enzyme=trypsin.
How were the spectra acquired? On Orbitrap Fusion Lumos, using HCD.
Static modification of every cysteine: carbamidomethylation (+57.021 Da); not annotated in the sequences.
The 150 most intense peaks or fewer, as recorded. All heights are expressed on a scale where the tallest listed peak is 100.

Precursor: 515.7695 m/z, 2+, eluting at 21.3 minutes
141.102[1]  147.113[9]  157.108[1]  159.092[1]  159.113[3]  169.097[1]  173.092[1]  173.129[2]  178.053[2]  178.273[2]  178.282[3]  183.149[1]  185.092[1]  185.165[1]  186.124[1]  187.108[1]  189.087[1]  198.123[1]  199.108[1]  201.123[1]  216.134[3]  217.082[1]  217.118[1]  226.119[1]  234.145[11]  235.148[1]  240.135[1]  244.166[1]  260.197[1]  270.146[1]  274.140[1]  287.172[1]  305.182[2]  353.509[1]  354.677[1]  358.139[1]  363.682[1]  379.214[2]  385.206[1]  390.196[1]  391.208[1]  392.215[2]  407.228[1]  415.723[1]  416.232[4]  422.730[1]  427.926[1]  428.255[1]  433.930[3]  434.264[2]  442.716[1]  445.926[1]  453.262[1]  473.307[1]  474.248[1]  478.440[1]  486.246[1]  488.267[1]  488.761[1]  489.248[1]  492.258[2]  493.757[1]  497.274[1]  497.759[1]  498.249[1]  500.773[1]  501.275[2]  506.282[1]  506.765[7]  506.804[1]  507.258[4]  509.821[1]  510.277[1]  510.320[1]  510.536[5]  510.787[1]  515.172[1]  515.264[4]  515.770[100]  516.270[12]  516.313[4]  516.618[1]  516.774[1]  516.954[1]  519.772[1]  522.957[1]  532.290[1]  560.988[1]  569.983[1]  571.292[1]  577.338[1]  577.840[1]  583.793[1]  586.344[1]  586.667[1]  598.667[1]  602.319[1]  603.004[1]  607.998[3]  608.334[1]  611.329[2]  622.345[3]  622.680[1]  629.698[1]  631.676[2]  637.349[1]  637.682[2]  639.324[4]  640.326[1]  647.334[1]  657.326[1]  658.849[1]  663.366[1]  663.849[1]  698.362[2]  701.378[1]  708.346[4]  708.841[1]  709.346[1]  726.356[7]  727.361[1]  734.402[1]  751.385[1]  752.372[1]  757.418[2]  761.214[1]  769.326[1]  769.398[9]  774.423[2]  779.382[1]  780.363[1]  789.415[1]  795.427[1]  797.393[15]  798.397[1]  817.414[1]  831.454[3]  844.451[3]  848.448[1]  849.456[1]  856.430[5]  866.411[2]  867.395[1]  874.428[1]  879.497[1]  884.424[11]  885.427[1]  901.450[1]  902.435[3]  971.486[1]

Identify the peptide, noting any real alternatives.
RFSTFSASK - confident

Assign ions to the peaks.
m/z 147.113: y1+
m/z 189.087: int(ST)
m/z 216.134: y2-H2O+
m/z 217.118: y2-NH3+
m/z 234.145: y2+
m/z 235.148: y2+ iso1
m/z 270.146: y5++
m/z 287.172: y3-H2O+
m/z 305.182: y3+
m/z 354.677: b6-H2O++
m/z 363.682: b6++
m/z 390.196: b7-H2O++
m/z 391.208: b3+
m/z 392.215: y4+
m/z 442.716: b8++
m/z 474.248: b4-H2O+
m/z 492.258: b4+
m/z 506.765: parent-H2O++
m/z 507.258: parent-NH3++
m/z 515.770: parent++
m/z 516.270: parent++ iso1
m/z 516.774: parent++ iso2
m/z 611.329: a5+
m/z 639.324: b5+
m/z 640.326: b5+ iso1
m/z 698.362: a6+
m/z 708.346: b6-H2O+
m/z 709.346: b6-H2O+ iso1
m/z 726.356: b6+
m/z 727.361: b6+ iso1
m/z 769.398: a7+
m/z 779.382: b7-H2O+
m/z 780.363: b7-NH3+
m/z 797.393: b7+
m/z 798.397: b7+ iso1
m/z 856.430: a8+
m/z 866.411: b8-H2O+
m/z 867.395: b8-NH3+
m/z 874.428: y8+
m/z 884.424: b8+
m/z 885.427: b8+ iso1

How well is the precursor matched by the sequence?
The mass error is +0.1 ppm, as the calculated m/z is 515.7694.

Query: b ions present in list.
b3, b4, b5, b6, b7 and b8.